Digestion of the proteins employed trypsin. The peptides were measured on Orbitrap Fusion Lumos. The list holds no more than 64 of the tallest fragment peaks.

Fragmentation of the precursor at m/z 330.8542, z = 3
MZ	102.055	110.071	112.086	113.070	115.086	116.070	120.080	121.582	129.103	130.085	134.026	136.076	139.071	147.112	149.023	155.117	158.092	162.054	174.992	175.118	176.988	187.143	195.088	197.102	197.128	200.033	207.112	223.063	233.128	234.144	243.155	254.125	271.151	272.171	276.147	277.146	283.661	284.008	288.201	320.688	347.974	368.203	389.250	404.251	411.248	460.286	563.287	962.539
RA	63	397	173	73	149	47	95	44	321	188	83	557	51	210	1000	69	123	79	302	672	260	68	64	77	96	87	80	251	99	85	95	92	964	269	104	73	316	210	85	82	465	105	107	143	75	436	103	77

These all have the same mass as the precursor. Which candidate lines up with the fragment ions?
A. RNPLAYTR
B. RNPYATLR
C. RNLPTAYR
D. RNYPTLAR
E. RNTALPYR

B; RNPYATLR. Series b and y, matched ions: 3 for A, 6 for B, 2 for C, 3 for D and 2 for E.

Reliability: very high, 99%
Matched peaks: 112.086 -> Imm-R-NH3 | 136.076 -> Imm-Y | 158.092 -> y1-NH3 | 175.118 -> y1 | 243.155 -> a2 | 254.125 -> b2-NH3 | 271.151 -> b2 | 288.201 -> y2 | 368.203 -> b3 | 389.250 -> y3 | 460.286 -> y4